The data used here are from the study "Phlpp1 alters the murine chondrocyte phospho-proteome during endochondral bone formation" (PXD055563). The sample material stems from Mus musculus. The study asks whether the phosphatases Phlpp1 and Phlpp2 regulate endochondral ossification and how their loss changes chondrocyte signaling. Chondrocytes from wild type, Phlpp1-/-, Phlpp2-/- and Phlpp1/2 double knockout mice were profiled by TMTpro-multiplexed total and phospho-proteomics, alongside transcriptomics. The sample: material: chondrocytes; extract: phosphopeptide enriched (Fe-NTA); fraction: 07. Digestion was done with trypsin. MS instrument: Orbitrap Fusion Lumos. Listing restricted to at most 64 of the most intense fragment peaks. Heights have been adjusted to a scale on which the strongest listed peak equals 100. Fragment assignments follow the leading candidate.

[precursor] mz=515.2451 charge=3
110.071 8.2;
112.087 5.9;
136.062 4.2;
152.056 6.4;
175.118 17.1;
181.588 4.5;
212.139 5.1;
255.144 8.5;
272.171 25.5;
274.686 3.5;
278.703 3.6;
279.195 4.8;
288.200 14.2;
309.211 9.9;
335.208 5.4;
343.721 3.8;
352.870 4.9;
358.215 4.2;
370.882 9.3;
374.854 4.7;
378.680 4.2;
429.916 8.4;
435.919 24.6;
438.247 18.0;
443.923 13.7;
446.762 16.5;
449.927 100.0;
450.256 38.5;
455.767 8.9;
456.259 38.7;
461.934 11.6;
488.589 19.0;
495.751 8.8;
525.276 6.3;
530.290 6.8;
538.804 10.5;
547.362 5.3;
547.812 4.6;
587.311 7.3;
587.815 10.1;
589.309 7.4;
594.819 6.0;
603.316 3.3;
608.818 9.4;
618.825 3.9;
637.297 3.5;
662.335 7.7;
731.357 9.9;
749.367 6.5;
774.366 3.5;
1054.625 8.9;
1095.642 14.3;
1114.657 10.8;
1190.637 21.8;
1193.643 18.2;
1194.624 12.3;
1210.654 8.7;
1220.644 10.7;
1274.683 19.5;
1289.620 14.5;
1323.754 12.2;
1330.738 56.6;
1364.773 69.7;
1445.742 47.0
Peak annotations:
175.12 y1 +R
272.17 y2 +P
456.26 y4 +PS
309.21 b2 2+ +(tmtpro)-RR
255.14 y2-NH3
438.25 y4-H2O
525.28 y5-H3PO4
662.34 y6-H3PO4
343.72 b3-H3PO4 2+
495.75 b5-H3PO4 2+
110.07 immonium H
112.09 immonium R-NH3
Match: (tmtpro)-RRS(ph)HS(ph)PSPR - probable
Calculated monoisotopic mass: 1542.7142 Da; Precursor error: -0.5 ppm; Matched intensity: 18%; Backbone bonds with an ion: 4 of 8; Observed mass: 1542.713 Da